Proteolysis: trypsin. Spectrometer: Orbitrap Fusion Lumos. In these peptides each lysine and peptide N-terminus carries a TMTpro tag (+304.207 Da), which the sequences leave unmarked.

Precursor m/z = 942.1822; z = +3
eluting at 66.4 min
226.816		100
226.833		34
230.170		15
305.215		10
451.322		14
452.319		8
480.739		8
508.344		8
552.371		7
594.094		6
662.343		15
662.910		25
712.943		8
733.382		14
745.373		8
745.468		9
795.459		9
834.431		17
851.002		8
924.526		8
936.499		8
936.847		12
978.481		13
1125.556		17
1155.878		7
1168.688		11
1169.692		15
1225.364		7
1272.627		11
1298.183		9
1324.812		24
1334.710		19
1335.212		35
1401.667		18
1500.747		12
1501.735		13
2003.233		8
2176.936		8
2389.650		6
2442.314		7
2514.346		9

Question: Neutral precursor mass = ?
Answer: Neutral mass = 3 × (m/z − 1.00728) = 2823.525 Da.

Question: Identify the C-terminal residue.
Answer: That is lysine (K).

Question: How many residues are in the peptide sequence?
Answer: Peptide length = 18 residues.

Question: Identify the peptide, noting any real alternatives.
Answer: NGGEATSGFFEVPKNETK
Confidence: 99%

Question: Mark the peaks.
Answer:
662.910: y(6)++
1324.812: y(6)
1401.667: b(11)
1125.556: b(9)
834.431: b(6)
662.343: b(4)
451.322: y(1)
733.382: b(5)
978.481: b(8)
1500.747: b(12)
1272.627: b(10)
305.215: cleaved tag
795.459: y(4)
552.371: y(2)